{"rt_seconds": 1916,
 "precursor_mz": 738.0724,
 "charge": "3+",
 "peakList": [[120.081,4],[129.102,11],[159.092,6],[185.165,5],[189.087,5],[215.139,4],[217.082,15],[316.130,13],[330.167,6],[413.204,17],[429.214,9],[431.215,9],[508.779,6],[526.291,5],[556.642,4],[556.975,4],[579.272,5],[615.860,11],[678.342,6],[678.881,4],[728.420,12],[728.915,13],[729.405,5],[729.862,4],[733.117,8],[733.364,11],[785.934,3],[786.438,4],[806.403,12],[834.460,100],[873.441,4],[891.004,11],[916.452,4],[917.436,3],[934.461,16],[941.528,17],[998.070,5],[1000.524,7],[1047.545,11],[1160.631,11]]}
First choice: SELTLPDVSQTVIITRPEGR isolated at M+1
Estimated probability: 0.90
Intensity explained: 56%; Backbone bonds with an ion: 7 of 19; Neutral mass: 2211.195 Da (M+1 peak); Residues whose order the peaks leave open: S1-E2, S9-R20
Peak assignments:
ion	m/z
y12^2+	678.881
y13^2+	728.420
y14^2+	785.934
y15^2+	834.460
y16^2+	891.004
y17^2+	941.528
y18^2+	998.070
b2	217.082
b3	330.167
b4	431.215
b4-H2O	413.204
b5-H2O	526.291
a2	189.087
internal LT	215.139
y13^2+ iso1	728.915
y14^2+ iso1	786.438
Likely co-fragmented peptide: WELLQQVDTSTR, 2+, precursor 738.38. Ions: b2 316.130, b3 429.214, y5 579.272, y6 678.342, y7 806.403, y8 934.461, y9 1047.545, y10 1160.631

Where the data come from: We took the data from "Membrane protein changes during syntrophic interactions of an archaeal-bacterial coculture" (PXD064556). The study's record names Nitratidesulfovibrio vulgaris str. Hildenborough and Methanococcus maripaludis S2. The sample: treatment: monoculture; material: whole cells; medium: CCMA medium, anaerobic, 37 °C; time: stationary phase. The peptides come from proteins digested with trypsin. The mass spectrometer used was Orbitrap Exploris 480, with HCD as the fragmentation method.